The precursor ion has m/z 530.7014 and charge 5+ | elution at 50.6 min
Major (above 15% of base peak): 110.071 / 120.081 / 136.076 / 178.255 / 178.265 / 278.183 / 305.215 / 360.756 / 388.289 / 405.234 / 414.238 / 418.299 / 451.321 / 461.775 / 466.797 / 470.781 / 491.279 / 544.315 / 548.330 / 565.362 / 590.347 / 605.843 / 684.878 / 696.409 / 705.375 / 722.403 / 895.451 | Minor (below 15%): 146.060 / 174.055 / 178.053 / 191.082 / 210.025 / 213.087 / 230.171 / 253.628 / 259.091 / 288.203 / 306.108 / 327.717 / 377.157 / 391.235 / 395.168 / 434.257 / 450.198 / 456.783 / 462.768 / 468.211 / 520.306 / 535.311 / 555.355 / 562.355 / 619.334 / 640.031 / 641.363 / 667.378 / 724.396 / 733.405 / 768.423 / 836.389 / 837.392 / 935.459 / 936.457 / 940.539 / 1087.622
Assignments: 110.071: Imm-H | 120.081: Imm-F | 136.076: Imm-Y | 213.087: internal PD | 305.215: whole tag | 360.756: y3++ | 377.157: b3-H2O+ | 395.168: b3+ | 405.234: b4-H2O++ | 414.238: b4++ | 451.321: y1+ | 461.775: b5-H2O++ | 466.797: y5++ | 468.211: internal PPSAD | 470.781: b5++ | 535.311: b6-H2O++ | 544.315: b6++ | 548.330: y6++ | 605.843: y7++ | 641.363: b8++ | 684.878: b9++ | 724.396: y10-H2O++ | 733.405: y10++ | 1087.622: b6+
Top hit: EQHK(tmtpro)LFPPSADYPDLRK(tmtpro)
Reliability: 99%
PTMs: a TMTpro tag on K4 and a TMTpro tag on K17
Calculated monoisotopic mass: 2648.4572 Da
Backbone bonds with an ion: 12 of 16
Measured neutral mass: 2648.471 Da
Stretches of unproven order: E1-H3, P13-D14, L15-R16

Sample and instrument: The specimen is from Mus musculus. The protease here was trypsin. Measured on Orbitrap Fusion Lumos (HCD).